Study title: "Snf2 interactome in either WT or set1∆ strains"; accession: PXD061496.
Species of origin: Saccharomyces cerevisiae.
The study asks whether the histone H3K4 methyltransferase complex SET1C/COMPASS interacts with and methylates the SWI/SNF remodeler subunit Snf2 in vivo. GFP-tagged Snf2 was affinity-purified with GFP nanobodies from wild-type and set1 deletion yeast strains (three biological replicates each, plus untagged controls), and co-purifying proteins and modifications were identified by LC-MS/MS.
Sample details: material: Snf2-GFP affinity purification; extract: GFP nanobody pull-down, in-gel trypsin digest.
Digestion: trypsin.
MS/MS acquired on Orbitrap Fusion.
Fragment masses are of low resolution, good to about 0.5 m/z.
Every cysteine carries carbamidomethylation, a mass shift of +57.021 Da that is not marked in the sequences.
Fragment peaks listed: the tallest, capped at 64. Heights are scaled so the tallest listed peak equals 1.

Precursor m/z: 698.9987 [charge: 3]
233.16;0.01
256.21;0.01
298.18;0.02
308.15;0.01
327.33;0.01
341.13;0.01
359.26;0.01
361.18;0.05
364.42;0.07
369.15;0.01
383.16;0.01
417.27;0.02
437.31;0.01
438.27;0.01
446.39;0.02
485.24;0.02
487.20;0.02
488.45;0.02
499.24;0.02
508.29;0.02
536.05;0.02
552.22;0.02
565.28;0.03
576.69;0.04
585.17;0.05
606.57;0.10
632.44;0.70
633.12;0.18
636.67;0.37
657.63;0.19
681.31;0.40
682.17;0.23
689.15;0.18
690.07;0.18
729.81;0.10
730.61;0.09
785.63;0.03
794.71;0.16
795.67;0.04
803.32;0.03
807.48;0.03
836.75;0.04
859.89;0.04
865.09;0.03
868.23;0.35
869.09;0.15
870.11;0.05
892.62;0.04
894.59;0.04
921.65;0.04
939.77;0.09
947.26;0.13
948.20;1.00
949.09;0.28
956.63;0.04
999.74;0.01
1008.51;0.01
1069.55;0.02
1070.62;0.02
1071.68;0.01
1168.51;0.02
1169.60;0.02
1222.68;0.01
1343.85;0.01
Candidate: SICFEN[+0.9840]CLNNDPEILKK 0.60; or SICFENCLN[+0.9840]NDPEILKK 0.30
Same sequence; the site is what is uncertain.
Protein match: SWI/SNF chromatin-remodeling complex subunit SWI1 (SWI1, P09547)
Precursor neutral mass: 2093.974 Da
Annotation for the leading candidate: 361.18 b3+, 364.42 y6++, 487.20 y12+++, 536.05 y9++, 632.44 y15+++, 729.81 y12++, 785.63 y13-H2O++, 794.71 y13++, 868.23 y14++, 948.20 y15++, 956.63 y8+